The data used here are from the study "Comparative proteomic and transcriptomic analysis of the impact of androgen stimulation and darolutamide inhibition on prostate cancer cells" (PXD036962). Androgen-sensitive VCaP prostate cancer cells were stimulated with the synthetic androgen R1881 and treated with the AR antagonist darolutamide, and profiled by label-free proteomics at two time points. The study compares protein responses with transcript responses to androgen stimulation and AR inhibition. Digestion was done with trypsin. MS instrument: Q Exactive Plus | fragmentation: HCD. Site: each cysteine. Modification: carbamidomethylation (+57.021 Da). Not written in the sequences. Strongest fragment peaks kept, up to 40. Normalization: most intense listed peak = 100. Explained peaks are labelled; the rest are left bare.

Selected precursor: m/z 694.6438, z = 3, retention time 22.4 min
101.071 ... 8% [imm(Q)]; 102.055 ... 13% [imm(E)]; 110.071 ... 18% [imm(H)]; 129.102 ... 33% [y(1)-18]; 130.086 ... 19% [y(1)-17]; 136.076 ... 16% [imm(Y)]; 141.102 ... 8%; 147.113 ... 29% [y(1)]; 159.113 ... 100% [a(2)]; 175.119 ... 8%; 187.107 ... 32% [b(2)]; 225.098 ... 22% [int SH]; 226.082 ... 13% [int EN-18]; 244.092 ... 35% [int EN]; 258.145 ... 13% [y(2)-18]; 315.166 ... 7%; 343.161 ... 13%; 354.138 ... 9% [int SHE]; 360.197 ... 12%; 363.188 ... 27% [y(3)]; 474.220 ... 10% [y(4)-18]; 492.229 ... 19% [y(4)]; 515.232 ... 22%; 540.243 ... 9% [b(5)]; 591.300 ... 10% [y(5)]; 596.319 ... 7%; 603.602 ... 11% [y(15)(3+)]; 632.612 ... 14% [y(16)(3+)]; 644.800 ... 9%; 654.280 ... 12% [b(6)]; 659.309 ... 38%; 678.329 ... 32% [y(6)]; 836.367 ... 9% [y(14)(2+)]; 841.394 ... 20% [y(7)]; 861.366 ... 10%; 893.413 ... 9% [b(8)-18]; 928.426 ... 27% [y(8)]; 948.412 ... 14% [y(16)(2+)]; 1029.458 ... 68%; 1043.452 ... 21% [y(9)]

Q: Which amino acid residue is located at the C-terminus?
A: It is lysine (K).

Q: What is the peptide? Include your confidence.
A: {"SVSHENKEQDSYSVESEK": "very likely"}